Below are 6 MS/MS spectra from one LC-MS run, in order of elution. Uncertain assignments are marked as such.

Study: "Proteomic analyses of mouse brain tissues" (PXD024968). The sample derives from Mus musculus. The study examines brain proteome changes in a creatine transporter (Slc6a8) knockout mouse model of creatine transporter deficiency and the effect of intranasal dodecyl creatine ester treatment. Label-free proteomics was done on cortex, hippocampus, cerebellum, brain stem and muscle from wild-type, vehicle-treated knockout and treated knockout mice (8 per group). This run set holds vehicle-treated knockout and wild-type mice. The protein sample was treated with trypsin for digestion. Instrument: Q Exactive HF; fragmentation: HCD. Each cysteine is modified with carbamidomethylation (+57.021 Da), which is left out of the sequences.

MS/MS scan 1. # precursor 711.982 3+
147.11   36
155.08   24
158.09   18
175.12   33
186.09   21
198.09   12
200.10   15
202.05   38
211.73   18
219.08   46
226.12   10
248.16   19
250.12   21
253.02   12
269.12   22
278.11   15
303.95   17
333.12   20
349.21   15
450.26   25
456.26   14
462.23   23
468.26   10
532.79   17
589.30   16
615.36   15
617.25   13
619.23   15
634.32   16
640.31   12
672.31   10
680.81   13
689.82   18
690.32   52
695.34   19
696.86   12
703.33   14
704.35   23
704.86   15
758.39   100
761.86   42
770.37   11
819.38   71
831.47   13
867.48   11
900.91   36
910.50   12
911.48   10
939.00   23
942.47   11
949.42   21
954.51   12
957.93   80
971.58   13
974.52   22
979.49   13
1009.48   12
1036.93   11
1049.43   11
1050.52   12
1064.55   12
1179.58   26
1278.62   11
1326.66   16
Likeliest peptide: no confident match

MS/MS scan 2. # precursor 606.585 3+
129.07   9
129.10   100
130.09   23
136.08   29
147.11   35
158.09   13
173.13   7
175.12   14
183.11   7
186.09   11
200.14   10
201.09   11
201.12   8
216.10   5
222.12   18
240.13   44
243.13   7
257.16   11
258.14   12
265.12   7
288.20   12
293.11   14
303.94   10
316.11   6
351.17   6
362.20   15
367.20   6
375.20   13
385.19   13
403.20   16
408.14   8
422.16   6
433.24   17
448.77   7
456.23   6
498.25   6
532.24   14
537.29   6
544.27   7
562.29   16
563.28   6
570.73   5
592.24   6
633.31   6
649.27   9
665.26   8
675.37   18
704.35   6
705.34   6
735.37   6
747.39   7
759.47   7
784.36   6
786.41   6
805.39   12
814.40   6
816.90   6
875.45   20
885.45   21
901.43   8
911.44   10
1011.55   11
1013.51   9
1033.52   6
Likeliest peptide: no confident match

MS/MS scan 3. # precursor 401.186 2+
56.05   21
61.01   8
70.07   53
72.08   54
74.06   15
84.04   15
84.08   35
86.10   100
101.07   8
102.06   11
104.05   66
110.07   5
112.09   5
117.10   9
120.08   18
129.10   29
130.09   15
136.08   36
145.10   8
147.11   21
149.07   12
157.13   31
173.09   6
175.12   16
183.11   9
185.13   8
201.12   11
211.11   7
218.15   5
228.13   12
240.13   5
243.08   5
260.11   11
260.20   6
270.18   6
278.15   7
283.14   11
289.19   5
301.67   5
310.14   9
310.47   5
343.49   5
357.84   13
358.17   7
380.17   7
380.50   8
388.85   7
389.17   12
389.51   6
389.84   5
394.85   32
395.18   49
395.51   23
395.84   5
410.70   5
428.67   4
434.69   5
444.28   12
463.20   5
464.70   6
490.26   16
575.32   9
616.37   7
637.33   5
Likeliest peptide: unknown

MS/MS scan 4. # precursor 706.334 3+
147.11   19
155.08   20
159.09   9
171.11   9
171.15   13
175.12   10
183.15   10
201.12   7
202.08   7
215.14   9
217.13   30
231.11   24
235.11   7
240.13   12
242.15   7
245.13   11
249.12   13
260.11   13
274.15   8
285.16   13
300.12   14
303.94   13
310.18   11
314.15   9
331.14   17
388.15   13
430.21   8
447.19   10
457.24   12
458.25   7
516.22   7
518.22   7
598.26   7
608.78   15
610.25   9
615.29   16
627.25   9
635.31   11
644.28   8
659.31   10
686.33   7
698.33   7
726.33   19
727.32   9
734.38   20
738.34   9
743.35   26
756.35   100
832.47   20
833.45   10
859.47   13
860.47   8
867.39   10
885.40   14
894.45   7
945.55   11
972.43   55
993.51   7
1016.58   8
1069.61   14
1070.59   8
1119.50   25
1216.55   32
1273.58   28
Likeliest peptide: unknown
A peptide near this m/z would explain some peaks: VCAVNAAGVGPFSEPSDFYK, 3+, precursor 705.67. Ions: y1 147.11, b2 260.11, y2 310.18, b3 331.14, b4 430.21, y3 457.24, b6 615.29, b7 686.33, b8 743.35, y6 756.35, y7 885.40, y8 972.43, y9 1119.50, y10 1216.55, y11 1273.58

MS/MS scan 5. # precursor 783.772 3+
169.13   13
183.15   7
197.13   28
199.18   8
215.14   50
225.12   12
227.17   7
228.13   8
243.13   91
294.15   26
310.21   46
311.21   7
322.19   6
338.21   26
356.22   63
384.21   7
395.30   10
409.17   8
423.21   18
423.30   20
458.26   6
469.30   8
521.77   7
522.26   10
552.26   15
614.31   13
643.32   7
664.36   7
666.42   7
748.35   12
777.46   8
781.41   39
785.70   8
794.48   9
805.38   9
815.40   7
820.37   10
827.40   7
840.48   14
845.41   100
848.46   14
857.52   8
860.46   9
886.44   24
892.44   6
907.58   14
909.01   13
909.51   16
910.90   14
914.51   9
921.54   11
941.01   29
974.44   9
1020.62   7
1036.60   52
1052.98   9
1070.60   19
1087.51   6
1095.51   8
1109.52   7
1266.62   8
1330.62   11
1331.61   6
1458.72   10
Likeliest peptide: ELLLPVLIKDQLEPPEIDM(ox)K
ID confidence: confident
Interpreted peaks:
| m/z | ion |
|---|---|
| 169.13 | internal PV-CO |
| 197.13 | internal PV |
| 199.18 | internal LL-CO |
| 215.14 | a2 |
| 225.12 | b2-H2O |
| 227.17 | internal LL |
| 243.13 | b2 |
| 294.15 | y2 |
| 310.21 | internal LPV |
| 338.21 | b3-H2O |
| 356.22 | b3 |
| 409.17 | y3 |
| 423.21 | y7++ |
| 423.30 | internal LLPV |
| 458.26 | y4-CH4SO |
| 469.30 | b4 |
| 522.26 | y4 |
| 552.26 | internal PPEID |
| 666.42 | internal PVLIKD |
| 748.35 | y6 |
| 781.41 | y7-CH4SO |
| 827.40 | y7-H2O |
| 845.41 | y7 |
| 909.01 | y16-CH4SO++ |
| 909.51 | y16-CH4SO++ 13C |
| 914.51 | b16++ |
| 941.01 | y16++ |
| 974.44 | y8 |
| 1087.51 | y9 |
| 1266.62 | y11-CH4SO |
| 1330.62 | y11 |
| 1458.72 | y12 |

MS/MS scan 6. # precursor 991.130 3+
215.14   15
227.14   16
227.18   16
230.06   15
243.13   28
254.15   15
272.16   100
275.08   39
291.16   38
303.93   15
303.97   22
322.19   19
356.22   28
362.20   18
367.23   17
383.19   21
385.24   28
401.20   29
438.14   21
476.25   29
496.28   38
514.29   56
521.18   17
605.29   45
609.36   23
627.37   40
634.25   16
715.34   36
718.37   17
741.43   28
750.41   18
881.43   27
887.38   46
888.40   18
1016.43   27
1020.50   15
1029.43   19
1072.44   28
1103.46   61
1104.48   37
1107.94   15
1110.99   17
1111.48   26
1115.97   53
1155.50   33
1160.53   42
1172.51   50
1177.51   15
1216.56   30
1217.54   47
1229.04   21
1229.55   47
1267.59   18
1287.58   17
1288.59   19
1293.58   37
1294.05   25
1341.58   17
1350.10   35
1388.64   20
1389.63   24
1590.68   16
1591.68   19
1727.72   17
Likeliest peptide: none found